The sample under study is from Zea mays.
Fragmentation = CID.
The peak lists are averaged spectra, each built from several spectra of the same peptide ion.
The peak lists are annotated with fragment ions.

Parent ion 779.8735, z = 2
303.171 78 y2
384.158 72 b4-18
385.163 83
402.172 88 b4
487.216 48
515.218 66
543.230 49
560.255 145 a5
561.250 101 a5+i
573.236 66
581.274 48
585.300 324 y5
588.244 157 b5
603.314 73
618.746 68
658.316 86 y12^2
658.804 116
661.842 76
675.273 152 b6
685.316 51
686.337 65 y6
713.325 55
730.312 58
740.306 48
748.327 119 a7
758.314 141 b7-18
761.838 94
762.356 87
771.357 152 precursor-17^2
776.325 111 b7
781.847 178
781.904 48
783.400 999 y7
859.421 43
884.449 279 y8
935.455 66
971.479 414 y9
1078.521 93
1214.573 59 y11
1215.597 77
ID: GWTGWSTPTPANQR
Chance of being right: 0.99
Runners-up: none
Chemical formula: C69H99N21O21
Explained intensity: 69%
Backbone bonds with an ion: 9 of 13
Order not fixed by the main ion series: G1-W2, P10-N12, Q13-R14